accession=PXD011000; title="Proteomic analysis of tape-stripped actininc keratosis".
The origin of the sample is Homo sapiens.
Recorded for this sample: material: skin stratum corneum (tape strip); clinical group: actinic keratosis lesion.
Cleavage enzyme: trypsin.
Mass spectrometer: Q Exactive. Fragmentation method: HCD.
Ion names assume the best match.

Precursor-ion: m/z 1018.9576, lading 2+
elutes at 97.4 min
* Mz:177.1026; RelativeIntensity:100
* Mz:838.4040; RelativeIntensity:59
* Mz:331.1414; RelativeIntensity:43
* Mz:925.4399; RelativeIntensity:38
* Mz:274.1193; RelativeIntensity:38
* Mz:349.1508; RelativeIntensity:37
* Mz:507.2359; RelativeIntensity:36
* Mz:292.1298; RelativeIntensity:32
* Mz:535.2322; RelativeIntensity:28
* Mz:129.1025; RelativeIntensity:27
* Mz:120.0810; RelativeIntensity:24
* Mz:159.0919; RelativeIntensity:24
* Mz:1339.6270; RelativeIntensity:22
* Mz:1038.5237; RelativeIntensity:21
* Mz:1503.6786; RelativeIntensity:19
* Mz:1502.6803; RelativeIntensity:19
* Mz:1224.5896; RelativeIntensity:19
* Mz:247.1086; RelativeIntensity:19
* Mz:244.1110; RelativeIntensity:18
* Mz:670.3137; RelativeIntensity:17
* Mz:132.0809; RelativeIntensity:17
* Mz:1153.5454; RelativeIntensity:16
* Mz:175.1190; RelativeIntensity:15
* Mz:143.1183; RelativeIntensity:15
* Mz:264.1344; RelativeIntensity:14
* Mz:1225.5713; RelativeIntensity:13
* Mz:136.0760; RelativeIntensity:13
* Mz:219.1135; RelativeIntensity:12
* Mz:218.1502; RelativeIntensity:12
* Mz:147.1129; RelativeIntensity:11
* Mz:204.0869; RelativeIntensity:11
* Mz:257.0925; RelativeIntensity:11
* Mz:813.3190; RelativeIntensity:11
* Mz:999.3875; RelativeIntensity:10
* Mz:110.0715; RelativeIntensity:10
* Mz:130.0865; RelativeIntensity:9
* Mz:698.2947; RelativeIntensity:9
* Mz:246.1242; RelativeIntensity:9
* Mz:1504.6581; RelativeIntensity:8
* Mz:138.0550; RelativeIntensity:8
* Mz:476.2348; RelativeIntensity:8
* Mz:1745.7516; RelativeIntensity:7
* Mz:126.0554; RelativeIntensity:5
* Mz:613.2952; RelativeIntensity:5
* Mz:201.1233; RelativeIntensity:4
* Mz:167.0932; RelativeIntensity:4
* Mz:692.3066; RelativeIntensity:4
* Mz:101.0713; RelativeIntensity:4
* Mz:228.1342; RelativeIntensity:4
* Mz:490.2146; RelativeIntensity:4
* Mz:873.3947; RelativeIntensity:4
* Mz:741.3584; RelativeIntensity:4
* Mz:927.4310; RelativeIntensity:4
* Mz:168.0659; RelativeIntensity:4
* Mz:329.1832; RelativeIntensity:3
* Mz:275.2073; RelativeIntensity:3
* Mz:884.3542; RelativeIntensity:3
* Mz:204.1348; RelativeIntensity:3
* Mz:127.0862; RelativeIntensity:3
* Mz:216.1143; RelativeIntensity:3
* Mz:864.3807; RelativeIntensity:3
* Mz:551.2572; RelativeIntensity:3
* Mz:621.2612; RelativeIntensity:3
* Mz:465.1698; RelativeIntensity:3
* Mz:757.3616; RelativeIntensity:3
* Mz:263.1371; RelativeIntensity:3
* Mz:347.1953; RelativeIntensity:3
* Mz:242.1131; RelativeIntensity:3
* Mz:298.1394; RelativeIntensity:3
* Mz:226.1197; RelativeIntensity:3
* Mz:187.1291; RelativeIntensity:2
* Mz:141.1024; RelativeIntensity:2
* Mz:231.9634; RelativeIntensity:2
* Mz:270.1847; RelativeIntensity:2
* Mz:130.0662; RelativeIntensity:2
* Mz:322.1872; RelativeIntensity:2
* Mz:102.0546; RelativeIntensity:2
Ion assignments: immonium E = 102.05, immonium H = 110.07, immonium F = 120.08, y1-H2O = 129.10, y1-NH3 = 130.09, immonium Y = 136.08, y1 = 147.11, immonium W = 159.09, a1 = 177.10, y2-NH3 = 201.12, y2 = 218.15, int. PAG = 226.12, a2 = 264.13, b2-H2O = 274.12, b2 = 292.13, y3-H2O = 329.18, b3-H2O = 331.14, y3 = 347.20, b3 = 349.15, y4 = 476.23, a4 = 507.24, b4 = 535.23, y5 = 613.30, int. PAGHEE = 621.26, y6 = 670.31, b5 = 698.29, y7 = 741.36, b6 = 813.32, y8 = 838.40, y16-H2O++ = 864.38, y16++ = 873.39, b7 = 884.35, y9 = 925.44, b8 = 999.39, y10 = 1038.52, y11 = 1153.55, y12 = 1224.59, y13 = 1339.63, y14 = 1502.68, y14 isotope = 1503.68
Assignment: (+57.02)-FSGWYDADLSPAGHEEAK (75%)